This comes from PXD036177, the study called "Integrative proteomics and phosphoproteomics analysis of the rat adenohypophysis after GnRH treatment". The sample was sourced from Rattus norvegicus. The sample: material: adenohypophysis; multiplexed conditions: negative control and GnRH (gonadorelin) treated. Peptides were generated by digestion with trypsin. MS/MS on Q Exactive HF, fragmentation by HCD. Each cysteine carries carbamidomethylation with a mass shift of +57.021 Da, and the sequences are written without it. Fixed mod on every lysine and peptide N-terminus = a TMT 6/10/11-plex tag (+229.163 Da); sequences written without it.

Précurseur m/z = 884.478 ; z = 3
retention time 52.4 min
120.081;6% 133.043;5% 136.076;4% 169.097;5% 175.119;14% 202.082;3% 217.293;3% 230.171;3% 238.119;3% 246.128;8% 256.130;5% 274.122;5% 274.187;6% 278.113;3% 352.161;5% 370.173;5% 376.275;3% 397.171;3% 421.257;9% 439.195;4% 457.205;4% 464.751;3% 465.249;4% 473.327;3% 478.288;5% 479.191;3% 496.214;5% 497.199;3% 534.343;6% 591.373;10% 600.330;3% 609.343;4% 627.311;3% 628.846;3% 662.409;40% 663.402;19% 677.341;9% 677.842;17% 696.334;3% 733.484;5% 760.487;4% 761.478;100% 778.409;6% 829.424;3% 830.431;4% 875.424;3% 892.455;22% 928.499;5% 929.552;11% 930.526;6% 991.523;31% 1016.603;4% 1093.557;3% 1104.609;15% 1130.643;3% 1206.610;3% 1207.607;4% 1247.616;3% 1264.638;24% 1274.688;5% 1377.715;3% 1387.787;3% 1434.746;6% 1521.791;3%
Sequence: TFIAVPASNSGLCIVNDELFVR, 99%
PTMs: only the fixed ones
Chemical formula: C116[13C]4H192N29[15N]O35S
Theoretical neutral mass: 2650.3992 Da
Neutral mass: 2650.412 Da
Order not shown by the fragments: T1-F2, P6-S8, D17-E18
Annotated peaks: y1 at 175.119, y2 at 274.187, y3 at 421.257, y4 at 534.343, y6 at 778.409, y7 at 892.455, y8 at 991.523, y9 at 1104.609, y10 at 1264.638, y11 at 1377.715, y12 at 1434.746, b2 at 478.288, b3 at 591.373, b4 at 662.409, b5 at 761.478, b8 at 1016.603, b9 at 1130.643, b11 at 1274.688, b12 at 1387.787, y7-NH3 at 875.424, y10-NH3 at 1247.616, a5 at 733.484, int PA at 169.097, int SN at 202.082, int PAS-H2O at 238.119, int LC-CO at 246.128, int PAS at 256.130, int LC at 274.122, int PASN at 370.173, int PASNS at 457.205, imm. F at 120.081, imm. C(cam) at 133.043, intact tag at 230.171